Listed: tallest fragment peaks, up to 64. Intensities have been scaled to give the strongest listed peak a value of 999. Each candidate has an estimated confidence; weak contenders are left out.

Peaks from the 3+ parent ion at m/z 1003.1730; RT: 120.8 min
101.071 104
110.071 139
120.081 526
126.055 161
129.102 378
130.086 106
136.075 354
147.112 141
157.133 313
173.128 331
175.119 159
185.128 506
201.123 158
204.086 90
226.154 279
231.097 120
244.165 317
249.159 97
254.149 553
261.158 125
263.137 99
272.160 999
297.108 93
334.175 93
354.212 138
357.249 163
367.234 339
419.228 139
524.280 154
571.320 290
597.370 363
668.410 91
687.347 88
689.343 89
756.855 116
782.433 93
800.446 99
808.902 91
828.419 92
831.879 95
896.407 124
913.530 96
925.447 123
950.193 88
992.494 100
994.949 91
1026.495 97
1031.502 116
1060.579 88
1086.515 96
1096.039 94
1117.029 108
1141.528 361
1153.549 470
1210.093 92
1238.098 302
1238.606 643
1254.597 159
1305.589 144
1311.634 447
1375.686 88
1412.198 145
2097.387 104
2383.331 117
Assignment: LASLFGLDQAAAGHGN(+0.98)EFFQYTAPKQPK (90%)
Modified residues: deamidation on N16
Formula: C138H203N35O41
Explained intensity: 66%
Backbone bonds with an ion: 14 of 27
Source protein: FK506-binding protein 15 (FKBP15, Q5T1M5)
Location: 21-48
Marked peaks: 101.071 = immonium Q; 110.071 = immonium H; 120.081 = immonium F; 129.102 = y1-H2O; 130.086 = y1-NH3; 136.075 = immonium Y; 147.112 = y1; 157.133 = a2; 173.128 = internal SL-CO; 185.128 = b2; 201.123 = internal SL; 226.154 = y2-H2O; 244.165 = y2; 254.149 = b3-H2O; 261.158 = internal LF; 272.160 = b3; 354.212 = y3-H2O; 367.234 = b4-H2O; 419.228 = internal ASLF; 571.320 = b6-H2O; 597.370 = y5; 668.410 = y6; 828.419 = y14^2+; 925.447 = y16^2+; 1060.579 = y9; 1096.039 = y20^2+; 1153.549 = y21^2+; 1210.093 = y22^2+; 1238.606 = y23^2+; 1254.597 = b24^2+; 1412.198 = y26^2+

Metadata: Species: Homo sapiens. Recorded for this sample: method: strong cation exchange fractionation; extract: strong cation exchange peptide fraction; fraction: SCX fraction X. The protein sample was treated with trypsin for digestion. The method of fragmentation was HCD.